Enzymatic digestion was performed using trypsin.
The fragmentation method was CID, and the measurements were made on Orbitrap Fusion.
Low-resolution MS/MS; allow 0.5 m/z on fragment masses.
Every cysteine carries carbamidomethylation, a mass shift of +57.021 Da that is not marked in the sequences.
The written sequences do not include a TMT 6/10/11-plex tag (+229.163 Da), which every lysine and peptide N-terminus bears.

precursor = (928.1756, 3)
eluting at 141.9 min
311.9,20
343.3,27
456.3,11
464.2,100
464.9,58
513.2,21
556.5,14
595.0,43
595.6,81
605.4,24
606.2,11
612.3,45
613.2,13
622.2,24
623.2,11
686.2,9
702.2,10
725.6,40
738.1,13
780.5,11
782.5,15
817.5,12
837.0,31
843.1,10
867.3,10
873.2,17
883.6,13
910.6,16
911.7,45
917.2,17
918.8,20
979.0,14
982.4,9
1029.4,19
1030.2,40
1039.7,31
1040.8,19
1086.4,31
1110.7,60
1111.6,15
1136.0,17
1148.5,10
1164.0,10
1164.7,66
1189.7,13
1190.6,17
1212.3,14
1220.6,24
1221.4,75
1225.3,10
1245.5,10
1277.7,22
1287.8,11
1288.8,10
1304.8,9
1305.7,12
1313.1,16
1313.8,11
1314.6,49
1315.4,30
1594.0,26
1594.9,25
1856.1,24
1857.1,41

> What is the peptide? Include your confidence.
ILGVLGEQAPTAVDFDFSAPPRPR 99%

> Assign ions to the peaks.
y5++ = 311.9, b1 = 343.3, b2 = 456.3, b3 = 513.2, y10++ = 595.6, y5-NH3 = 605.4, y5-NH3 M+1 = 606.2, b4 = 612.3, b4 M+1 = 613.2, y12++ = 702.2, b5 = 725.6, y13++ = 738.1, y7 = 780.5, b6 = 782.5, y15++ = 837.0, a7 = 883.6, y8-NH3 = 910.6, b7 = 911.7, y19++ = 1029.4, b8 = 1039.7, b8 M+1 = 1040.8, y20++ = 1086.4, b9 = 1110.7, b9 M+1 = 1111.6, y21++ = 1136.0, y22++ = 1164.0, y10 = 1189.7, y23++ = 1220.6, y11 or b23++ = 1304.8, b14 = 1594.0, b14 M+1 = 1594.9, b16 = 1856.1